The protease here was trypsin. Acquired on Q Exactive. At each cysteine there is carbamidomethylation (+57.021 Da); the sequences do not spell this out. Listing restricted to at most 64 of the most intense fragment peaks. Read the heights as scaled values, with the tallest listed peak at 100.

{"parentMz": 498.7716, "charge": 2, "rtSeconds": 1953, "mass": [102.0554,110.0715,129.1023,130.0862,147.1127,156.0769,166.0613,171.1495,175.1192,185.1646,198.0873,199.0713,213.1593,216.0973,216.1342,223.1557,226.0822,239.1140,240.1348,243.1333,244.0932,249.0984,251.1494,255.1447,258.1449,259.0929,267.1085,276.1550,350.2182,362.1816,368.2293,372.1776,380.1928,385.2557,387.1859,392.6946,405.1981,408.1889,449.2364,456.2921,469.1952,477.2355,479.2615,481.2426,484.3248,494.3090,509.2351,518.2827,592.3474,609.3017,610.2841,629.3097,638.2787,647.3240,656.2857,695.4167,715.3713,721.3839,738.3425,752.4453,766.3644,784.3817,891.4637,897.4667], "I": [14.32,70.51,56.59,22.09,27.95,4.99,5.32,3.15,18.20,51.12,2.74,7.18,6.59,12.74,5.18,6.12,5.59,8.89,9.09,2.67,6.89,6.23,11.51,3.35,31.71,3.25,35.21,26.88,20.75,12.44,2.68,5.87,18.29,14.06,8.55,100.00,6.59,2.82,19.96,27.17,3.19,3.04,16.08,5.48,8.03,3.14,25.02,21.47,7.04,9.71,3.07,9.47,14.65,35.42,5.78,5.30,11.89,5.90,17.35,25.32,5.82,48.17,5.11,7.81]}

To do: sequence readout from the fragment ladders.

The precursor at m/z 498.7716, charge 2+, has a neutral mass of 995.529 Da.

y ions read from the C-terminal end; the starting point is water plus a proton (19.018):
y1 147.1127: +128.0949 = K
y2 276.1550: +129.0423 = E
y3 405.1981: +129.0431 = E
y4 518.2827: +113.0846 = L/I
y5 647.3240: +129.0413 = E
y6 784.3817: +137.0577 = H
y7 897.4667: +113.0850 = L/I
From: last y ion; to: whole peptide (MH+); difference: 99.07 = V

We read the b series from the N-terminus, starting from a proton (1.007):
b2 213.1593: +212.1520 = a gap that fits L/I + V (order open)
b3 350.2182: +137.0589 = H
b4 479.2615: +129.0433 = E
b5 592.3474: +113.0859 = L/I
b6 721.3839: +129.0365 = E
Remaining mass between the last b ion and MH+ - H2O: 257.14 = a gap that fits E + K, or R + T (order open)

It matches VLHEIEEK, which is 995.529 Da by calculation. The steps do not tell L from I, so the letters chosen there are not shown by the ladders.

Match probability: 99%
Assignments: 392.6946 [y6^2+]; 110.0715 [H immonium]; 129.1023 [y1-18]; 185.1646 [a2]; 784.3817 [y6]; 647.3240 [y5]; 267.1085 [int(HE)]; 258.1449 [y2-18]; 147.1127 [y1]; 276.1550 [y2]; 509.2351 [int(HEIE)]; 130.0862 [y1-17]; 518.2827 [y4]; 350.2182 [b3]; 449.2364 [y7^2+]; 380.1928 [int(LHE)]; 479.2615 [b4]; 102.0554 [E immonium]; 362.1816 [int(LHE-18)]; 251.1494 [int(LH)]; 629.3097 [y5-18]; 240.1348 [b4^2+]; 239.1140 [int(HE-28)]; 387.1859 [y3-18]; 897.4667 [y7]; 592.3474 [b5]; 213.1593 [b2]; 405.1981 [y3]; 249.0984 [int(HE-18)]; 223.1557 [int(LH-28)]; 721.3839 [b6]; 372.1776 [int(EIE)]; 259.0929 [int(EE)]; 243.1333 [int(EI)]